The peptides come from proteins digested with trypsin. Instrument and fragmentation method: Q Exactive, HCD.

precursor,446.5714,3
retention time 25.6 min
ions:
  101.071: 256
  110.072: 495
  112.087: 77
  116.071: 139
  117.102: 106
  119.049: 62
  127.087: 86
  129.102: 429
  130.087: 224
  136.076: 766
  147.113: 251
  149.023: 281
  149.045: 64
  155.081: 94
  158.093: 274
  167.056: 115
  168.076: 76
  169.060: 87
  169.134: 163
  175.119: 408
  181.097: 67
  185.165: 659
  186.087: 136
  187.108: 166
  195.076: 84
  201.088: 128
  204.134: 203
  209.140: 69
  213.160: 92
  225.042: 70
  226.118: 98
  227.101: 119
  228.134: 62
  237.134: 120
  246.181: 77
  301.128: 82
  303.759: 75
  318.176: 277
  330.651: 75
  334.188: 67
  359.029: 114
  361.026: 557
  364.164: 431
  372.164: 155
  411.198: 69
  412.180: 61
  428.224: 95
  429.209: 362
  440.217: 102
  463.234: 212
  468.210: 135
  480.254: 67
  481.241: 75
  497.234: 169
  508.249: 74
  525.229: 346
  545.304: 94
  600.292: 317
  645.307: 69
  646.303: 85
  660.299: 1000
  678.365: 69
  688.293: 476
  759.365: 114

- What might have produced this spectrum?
  LVQGSGPVHVC[Carbamidomethyl]GK
Est. probability: 0.99

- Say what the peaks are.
  185.17 a2, 110.07 immonium H, 364.16 y3, 129.10 y1-H2O, 600.29 y5, 101.07 immonium Q, 147.11 y1, 130.09 y1-NH3, 463.23 y4, 204.13 y2, 187.11 y2-NH3, 213.16 b2, 334.19 int. PVH